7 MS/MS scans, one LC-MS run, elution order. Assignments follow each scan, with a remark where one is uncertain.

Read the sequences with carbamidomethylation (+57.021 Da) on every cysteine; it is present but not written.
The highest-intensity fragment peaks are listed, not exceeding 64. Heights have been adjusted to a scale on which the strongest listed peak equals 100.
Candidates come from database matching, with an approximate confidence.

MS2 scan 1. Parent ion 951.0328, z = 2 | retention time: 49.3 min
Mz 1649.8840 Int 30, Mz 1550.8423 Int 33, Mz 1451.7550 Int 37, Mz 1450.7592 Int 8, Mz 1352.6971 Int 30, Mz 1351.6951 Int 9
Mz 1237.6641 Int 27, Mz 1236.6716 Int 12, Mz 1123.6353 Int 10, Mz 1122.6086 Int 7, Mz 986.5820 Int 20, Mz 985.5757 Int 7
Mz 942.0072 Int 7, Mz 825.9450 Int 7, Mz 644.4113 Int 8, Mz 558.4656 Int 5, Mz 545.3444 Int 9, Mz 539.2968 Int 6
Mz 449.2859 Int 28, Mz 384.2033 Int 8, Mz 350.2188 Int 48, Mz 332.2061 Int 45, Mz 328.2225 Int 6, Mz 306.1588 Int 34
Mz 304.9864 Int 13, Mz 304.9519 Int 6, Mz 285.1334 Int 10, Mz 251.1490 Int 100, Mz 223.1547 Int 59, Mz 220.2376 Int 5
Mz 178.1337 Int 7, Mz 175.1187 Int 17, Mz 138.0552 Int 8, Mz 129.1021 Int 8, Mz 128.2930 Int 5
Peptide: HLVVVDN(deam)HNQVVGLVTR as its M+1 isotope
Estimated confidence: 0.50
Alternatives: HLVVVDNHNQVVGLVTR as its M+2 isotope (0.25); HLVVVDNHN(deam)QVVGLVTR as its M+1 isotope (0.10)
The 1 Da shift has two readings: isotope or deamidation.
Ions assigned for the leading candidate: y1 at 175.1187 | a2 at 223.1547 | b2 at 251.1490 | b3-H2O at 332.2061 | b3 at 350.2188 | b4 at 449.2859 | y5 at 545.3444 | y6 at 644.4113 | precursor-NH3++ at 942.0072 | y9 at 985.5757 | y9 isotope at 986.5820 | y11 at 1237.6641 | y12 at 1352.6971 | y13 at 1451.7550 | y14 at 1550.8423 | y15 at 1649.8840

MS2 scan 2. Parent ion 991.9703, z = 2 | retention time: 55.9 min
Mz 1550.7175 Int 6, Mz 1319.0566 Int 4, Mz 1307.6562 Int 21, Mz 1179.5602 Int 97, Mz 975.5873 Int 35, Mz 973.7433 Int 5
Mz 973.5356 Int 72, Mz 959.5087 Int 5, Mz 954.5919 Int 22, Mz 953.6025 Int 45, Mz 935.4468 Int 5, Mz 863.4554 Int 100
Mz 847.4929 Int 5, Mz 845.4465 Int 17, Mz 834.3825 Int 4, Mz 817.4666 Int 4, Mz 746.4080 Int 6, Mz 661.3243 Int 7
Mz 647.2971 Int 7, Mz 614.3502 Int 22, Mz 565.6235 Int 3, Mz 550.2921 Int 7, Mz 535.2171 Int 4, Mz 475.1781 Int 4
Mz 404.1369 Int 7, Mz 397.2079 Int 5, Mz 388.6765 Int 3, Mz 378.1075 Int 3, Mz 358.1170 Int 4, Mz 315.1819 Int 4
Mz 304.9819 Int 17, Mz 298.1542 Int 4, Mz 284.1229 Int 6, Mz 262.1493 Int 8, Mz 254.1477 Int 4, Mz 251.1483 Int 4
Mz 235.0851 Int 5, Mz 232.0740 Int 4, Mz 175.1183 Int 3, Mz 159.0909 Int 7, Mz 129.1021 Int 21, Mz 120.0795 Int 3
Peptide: LSACGWKPFTQVSEESR as its M+1 isotope
Estimated confidence: 0.80
Ions assigned: imm F at 120.0795 | imm W at 159.0909 | y1 at 175.1183 | b3-H2O at 254.1477 | y2 at 262.1493 | internal-CGW at 404.1369 | y7 at 834.3825 | y8 at 935.4468 | y10 at 1179.5602 | y11 at 1307.6562

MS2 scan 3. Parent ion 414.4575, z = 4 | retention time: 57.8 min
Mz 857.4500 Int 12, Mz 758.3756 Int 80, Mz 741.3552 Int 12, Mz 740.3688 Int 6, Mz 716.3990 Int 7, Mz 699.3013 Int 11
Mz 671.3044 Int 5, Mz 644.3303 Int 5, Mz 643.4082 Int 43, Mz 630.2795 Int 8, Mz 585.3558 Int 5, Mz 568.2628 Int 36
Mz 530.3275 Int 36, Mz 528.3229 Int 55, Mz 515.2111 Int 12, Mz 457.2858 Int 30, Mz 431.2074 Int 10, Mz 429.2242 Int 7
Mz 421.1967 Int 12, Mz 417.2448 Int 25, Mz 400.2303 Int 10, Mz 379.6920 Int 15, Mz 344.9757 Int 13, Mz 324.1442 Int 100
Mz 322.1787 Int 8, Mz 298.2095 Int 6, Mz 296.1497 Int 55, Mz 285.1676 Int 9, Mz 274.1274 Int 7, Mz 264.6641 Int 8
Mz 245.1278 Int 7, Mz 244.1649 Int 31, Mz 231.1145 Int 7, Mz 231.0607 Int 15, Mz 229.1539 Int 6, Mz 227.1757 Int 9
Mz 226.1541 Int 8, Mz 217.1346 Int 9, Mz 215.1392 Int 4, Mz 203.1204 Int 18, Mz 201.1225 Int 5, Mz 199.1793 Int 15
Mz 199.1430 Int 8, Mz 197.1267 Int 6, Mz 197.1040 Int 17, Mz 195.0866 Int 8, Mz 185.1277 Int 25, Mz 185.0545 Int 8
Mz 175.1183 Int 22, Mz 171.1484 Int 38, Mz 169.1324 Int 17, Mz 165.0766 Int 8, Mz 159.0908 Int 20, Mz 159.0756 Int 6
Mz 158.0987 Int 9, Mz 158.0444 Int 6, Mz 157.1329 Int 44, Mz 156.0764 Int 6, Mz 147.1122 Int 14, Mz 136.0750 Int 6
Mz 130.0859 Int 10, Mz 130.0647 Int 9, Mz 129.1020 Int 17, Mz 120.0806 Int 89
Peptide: HWPFMVVN(deam)DAGRPK
Estimated confidence: 0.90
Precursor mass error: -4.6 ppm
Ions assigned: imm F at 120.0806 | y1-H2O at 129.1020 | y1-NH3 at 130.0859 | y1 at 147.1122 | imm W at 159.0908 | internal-VV-CO at 171.1484 | internal-VV at 199.1430 | internal-MV-CO at 203.1204 | internal-PF-CO at 217.1346 | y2-H2O at 226.1541 | internal-N(deam)D at 231.0607 | internal-MV at 231.1145 | y2 at 244.1649 | internal-PF at 245.1278 | y5++ at 264.6641 | internal-AGR at 285.1676 | a2 at 296.1497 | y6++ at 322.1787 | b2 at 324.1442 | y7++ at 379.6920 | b3 at 421.1967 | y8++ at 429.2242 | internal-WPF at 431.2074 | y4 at 457.2858 | y5 at 528.3229 | b4 at 568.2628 | a5 at 671.3044 | b5 at 699.3013 | y7-H2O at 740.3688 | y7-NH3 at 741.3552 | y7 at 758.3756 | y8 at 857.4500

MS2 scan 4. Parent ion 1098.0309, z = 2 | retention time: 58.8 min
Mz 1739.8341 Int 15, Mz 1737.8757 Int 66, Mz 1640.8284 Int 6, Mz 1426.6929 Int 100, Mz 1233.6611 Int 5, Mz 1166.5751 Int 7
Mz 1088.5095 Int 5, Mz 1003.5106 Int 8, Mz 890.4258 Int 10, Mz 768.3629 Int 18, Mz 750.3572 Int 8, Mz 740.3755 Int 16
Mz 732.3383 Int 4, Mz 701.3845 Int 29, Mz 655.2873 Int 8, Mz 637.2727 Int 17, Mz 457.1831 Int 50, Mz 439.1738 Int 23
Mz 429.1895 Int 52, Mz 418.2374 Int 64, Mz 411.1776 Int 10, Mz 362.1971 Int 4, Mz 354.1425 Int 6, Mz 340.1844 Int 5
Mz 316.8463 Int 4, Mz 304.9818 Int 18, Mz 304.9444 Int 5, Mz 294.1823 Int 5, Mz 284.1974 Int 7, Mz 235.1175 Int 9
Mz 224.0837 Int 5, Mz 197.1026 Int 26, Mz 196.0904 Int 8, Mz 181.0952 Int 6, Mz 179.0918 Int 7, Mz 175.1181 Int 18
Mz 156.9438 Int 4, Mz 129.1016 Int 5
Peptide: MTSHPTLPYYLTGAQDGSVR as its M+1 isotope
Estimated confidence: 0.90
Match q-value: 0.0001
Ions assigned: y1 at 175.1181 | internal-HP at 235.1175 | y4 at 418.2374 | a4 at 429.1895 | b4-H2O at 439.1738 | b4 at 457.1831 | b6-H2O at 637.2727 | b6 at 655.2873 | a7 at 740.3755 | b7-H2O at 750.3572 | b7 at 768.3629 | y9 at 890.4258 | y10 at 1003.5106 | precursor-H2O++ at 1088.5095 | y11 at 1166.5751 | y13 at 1426.6929 | y15 at 1640.8284 | y16 at 1737.8757

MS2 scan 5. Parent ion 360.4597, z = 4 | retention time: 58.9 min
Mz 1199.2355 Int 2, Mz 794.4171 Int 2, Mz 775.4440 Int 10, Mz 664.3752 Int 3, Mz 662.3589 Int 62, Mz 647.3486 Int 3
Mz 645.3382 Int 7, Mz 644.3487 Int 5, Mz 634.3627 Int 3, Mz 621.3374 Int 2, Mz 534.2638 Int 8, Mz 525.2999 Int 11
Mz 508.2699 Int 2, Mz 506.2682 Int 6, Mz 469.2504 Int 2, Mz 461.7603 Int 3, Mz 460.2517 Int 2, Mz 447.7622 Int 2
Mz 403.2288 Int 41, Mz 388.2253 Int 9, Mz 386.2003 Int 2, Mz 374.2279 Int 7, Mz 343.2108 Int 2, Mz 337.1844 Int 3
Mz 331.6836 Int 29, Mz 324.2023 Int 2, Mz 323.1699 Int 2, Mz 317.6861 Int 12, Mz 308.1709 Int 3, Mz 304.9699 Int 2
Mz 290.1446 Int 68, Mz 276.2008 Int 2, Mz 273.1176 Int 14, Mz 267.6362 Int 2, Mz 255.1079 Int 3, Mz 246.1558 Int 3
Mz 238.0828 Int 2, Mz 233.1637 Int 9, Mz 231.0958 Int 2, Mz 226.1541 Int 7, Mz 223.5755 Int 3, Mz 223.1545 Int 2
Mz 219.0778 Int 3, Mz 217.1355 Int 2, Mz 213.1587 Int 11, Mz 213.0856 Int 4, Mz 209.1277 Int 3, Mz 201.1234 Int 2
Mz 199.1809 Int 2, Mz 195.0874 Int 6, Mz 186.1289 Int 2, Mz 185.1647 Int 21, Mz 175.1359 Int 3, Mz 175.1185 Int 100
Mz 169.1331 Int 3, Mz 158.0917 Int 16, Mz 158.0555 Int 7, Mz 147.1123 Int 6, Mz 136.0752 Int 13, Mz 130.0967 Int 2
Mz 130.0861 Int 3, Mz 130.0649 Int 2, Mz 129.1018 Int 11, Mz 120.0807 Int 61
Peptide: KPEIGHIFLLDR as its M+1 isotope
Estimated confidence: 0.99
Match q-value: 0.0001
Ions assigned: imm F at 120.0807 | y1-NH3 at 158.0917 | y1 at 175.1185 | internal-GH at 195.0874 | b2-NH3 at 209.1277 | b2 at 226.1541 | y2-NH3 at 273.1176 | y2 at 290.1446 | internal-IGH at 308.1709 | b6-NH3++ at 323.1699 | b6++ at 331.6836 | b3-H2O at 337.1844 | y3-NH3 at 386.2003 | b7++ at 388.2253 | y3 at 403.2288 | b8++ at 461.7603 | b5-NH3 at 508.2699 | b5 at 525.2999 | internal-PEIGH at 534.2638 | a6 at 634.3627 | b6-H2O at 644.3487 | b6-NH3 at 645.3382 | internal-PEIGHI at 647.3486 | b6 at 662.3589 | b7 at 775.4440

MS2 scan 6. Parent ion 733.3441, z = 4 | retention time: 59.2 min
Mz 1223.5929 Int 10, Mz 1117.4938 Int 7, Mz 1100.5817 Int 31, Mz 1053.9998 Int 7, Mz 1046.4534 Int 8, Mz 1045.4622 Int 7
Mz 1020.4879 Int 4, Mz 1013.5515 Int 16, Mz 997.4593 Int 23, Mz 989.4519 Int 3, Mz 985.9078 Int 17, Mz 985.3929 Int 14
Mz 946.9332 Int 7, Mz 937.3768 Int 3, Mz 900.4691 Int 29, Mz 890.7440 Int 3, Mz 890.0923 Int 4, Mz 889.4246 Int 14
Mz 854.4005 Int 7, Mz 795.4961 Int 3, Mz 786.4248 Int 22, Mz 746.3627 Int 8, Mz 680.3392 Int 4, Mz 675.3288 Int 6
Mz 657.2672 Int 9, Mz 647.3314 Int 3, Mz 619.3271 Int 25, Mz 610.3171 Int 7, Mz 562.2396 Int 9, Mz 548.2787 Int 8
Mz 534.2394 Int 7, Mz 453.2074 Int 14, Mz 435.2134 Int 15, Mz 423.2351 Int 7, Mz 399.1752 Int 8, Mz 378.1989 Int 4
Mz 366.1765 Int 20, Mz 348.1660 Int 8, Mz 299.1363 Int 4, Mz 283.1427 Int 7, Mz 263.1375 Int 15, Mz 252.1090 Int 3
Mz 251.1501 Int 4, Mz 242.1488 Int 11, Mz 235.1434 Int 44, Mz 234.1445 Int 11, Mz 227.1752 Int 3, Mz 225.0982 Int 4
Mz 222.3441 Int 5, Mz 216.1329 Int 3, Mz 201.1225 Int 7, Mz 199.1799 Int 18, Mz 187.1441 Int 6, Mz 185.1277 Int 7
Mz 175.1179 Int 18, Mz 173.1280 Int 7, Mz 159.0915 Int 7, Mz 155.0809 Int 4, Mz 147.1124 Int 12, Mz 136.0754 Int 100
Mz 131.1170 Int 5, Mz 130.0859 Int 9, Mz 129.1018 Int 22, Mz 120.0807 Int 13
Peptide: VYYFNHITN(deam)ASQWERPSGGSTVGGSSK
Estimated confidence: 0.75
Alternatives: VYYFNHITNASQ(deam)WERPSGGSTVGGSSK (0.05)
These differ only in where the modification sits.
Ions assigned for the leading candidate: imm F at 120.0807 | y1-H2O at 129.1018 | y1-NH3 at 130.0859 | imm Y at 136.0754 | y1 at 147.1124 | imm W at 159.0915 | internal-TV-CO at 173.1280 | internal-TV at 201.1225 | y2-H2O at 216.1329 | y2 at 234.1445 | a2 at 235.1434 | internal-HI at 251.1501 | internal-NH at 252.1090 | b2 at 263.1375 | internal-PSGG at 299.1363 | y4 at 378.1989 | internal-FNH at 399.1752 | y5 at 435.2134 | internal-YFNH at 562.2396 | y15++ at 746.3627 | y18++ at 889.4246 | y25+++ at 890.0923 | y19++ at 946.9332 | y20++ at 997.4593 | y12 at 1020.4879 | y21++ at 1053.9998

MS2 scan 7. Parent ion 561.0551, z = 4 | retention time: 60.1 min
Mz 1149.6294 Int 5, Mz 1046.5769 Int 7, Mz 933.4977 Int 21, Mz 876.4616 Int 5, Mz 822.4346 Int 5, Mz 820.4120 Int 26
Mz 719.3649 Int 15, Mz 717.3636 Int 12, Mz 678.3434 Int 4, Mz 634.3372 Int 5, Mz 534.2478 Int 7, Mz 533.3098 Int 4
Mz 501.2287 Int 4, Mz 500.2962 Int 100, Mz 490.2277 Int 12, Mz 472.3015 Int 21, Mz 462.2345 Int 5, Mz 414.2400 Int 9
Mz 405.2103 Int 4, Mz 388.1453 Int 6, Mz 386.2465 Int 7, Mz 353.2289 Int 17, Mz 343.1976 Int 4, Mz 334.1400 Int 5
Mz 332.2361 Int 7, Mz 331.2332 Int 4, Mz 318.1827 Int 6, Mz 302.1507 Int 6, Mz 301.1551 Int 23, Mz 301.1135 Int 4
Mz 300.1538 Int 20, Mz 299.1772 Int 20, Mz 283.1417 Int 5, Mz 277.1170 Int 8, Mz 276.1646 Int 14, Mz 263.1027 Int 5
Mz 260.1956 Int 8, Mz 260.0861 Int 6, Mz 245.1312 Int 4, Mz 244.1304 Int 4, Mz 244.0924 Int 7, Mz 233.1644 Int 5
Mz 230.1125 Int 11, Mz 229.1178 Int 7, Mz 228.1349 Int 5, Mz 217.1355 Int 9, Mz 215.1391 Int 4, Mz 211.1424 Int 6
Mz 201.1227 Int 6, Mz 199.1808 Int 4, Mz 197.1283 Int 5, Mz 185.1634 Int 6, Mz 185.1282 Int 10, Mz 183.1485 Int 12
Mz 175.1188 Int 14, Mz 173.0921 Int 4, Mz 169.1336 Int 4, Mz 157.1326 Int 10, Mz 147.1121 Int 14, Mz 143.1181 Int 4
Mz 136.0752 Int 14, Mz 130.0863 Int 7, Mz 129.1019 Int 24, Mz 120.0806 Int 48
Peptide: RPVFPPLSGDQLLTGKEETR as its M+1 isotope
Estimated confidence: 0.99
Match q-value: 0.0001
Ions assigned: imm F at 120.0806 | internal-PV-CO at 169.1336 | y1 at 175.1188 | internal-PL-CO at 183.1485 | internal-PV at 197.1283 | internal-LS at 201.1227 | internal-PL at 211.1424 | internal-LT at 215.1391 | internal-DQ at 244.0924 | internal-SGD at 260.0861 | y2 at 276.1646 | b5++ at 299.1772 | internal-GDQ at 301.1135 | b3 at 353.2289 | internal-SGDQ at 388.1453 | y3 at 405.2103 | a4 at 472.3015 | b4 at 500.2962 | y4 at 534.2478 | y13++ at 717.3636 | y6 at 719.3649 | y7 at 820.4120 | y15++ at 822.4346 | y8 at 933.4977 | y9 at 1046.5769

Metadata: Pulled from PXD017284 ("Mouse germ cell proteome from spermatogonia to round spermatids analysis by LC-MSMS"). Source organism: Mus musculus. The enzyme used for digestion was trypsin. For these measurements the instrument was Q Exactive HF and fragmentation was done by HCD.